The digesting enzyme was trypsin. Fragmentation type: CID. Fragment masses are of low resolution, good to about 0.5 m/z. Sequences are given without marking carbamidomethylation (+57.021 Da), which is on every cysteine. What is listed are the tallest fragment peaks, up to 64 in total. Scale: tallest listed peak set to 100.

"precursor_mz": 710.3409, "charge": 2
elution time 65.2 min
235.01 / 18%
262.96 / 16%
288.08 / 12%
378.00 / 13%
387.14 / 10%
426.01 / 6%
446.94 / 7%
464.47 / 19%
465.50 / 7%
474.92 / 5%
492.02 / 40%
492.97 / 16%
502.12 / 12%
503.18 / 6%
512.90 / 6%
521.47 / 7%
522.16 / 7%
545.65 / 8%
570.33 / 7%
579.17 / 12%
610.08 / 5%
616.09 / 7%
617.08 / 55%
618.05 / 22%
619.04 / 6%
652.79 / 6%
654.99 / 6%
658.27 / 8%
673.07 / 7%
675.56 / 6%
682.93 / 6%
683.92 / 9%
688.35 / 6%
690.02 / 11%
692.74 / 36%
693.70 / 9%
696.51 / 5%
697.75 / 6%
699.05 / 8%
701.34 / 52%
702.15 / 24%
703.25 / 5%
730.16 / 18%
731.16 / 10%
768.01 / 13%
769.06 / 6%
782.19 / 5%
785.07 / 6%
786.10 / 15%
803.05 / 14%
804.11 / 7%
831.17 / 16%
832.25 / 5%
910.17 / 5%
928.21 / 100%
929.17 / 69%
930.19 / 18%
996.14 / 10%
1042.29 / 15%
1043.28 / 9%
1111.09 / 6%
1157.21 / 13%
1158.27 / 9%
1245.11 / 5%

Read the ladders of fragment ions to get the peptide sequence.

The precursor appears at m/z 710.3409 with charge 2+; its neutral mass is 1418.667 Da.

Starting from water plus a proton (19.018), the y series reads from the C-terminus:
y2 288.08: +269.06 = a gap that may be L/I + R (this step gives no order)
y3 387.14: +99.06 = V
y4 502.12: +114.98 = D
y5 617.08: +114.96 = D
y6 730.16: +113.08 = L/I
y7 831.17: +101.01 = T
y8 928.21: +97.04 = P
y9 1042.29: +114.08 = N
y10 1157.21: +114.92 = D
The last y ion falls 262.46 short of MH+, which corresponds to a gap that may be D + F, or D + M(+15.99), or M + M, or V + Y (this step gives no order)

The b-ion series, read from the N-terminus, with a start of 1.007 (one proton):
b2 262.96: +261.95 = a gap that may be D + F, or D + M(+15.99), or M + M, or V + Y (this step gives no order)
b3 378.00: +115.04 = D
b4 492.02: +114.02 = N
b6 690.02: +198.00 = a gap that may be P + T, or V + V (this step gives no order)
b7 803.05: +113.03 = L/I

From these steps alone: <gap 261.95>DNPTLDDV<gap 269.06>. Any L could be I.

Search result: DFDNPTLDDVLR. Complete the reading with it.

261.95 Da is DF, whose residues add up to 262.095.
269.06 Da is LR, whose residues add up to 269.185.
Peptide mass: 1418.668 Da (calculated).

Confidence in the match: 99%
Fragment matches: y2 288.08, y3 387.14, y4 502.12, y5 617.08, y6 730.16, y7 831.17, y8 928.21, y8++ 464.47, y9 1042.29, y9++ 521.47, y10 1157.21, y10++ 579.17, y11++ 652.79, b2 262.96, b3 378.00, b4 492.02, b6 690.02, b7 803.05, y8-H2O 910.17, b4-NH3 474.92, b6-NH3 673.07, b7-H2O 785.07, b7-NH3 786.10, a2 235.01, parent-H2O++ 701.34, b4 isotope 492.97, y5 isotope 618.05, y6 isotope 731.16, b7 isotope 804.11, y7 isotope 832.25, y8 isotope 929.17, y9 isotope 1043.28, y10 isotope 1158.27